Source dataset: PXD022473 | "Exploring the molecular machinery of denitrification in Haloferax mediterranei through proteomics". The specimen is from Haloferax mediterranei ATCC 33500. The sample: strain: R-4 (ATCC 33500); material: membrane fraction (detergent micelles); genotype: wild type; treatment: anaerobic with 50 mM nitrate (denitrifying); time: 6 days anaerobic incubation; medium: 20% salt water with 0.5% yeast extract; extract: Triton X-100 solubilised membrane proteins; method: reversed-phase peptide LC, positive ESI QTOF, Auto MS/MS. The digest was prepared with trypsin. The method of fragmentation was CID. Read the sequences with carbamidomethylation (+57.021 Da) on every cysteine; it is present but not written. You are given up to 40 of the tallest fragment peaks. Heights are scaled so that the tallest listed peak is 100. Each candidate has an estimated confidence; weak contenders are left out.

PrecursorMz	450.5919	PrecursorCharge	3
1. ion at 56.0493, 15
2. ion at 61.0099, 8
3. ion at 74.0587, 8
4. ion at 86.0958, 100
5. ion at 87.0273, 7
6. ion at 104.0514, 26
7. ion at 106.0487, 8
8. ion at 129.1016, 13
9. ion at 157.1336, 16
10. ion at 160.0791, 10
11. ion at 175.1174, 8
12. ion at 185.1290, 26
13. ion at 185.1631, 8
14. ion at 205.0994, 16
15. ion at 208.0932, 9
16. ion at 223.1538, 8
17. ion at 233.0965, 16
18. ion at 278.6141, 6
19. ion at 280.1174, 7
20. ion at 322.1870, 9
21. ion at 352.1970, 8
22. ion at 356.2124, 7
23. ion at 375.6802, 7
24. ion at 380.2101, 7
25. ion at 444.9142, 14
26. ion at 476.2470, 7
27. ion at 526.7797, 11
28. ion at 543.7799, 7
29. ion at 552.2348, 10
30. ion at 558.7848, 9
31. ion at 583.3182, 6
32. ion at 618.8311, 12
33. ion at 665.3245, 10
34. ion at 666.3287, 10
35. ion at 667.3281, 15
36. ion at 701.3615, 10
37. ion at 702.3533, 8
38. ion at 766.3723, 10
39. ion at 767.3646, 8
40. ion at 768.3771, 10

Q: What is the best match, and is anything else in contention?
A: {"LALTHIPNTVDR": "firm"}

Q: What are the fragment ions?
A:
immonium T 74.0587
immonium L/I 86.0958
a2 157.1336
y1 175.1174
b2 185.1290
int(LTH) 352.1970
precursor-NH3+++ 444.9142
y8++ 476.2470
y9++ 526.7797
y10++ 583.3182
y11++ 618.8311
y6 701.3615

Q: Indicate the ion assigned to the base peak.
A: Peak m/z 86.0958 -> immonium L/I: the immonium ion of leucine or isoleucine.

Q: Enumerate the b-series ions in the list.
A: b2.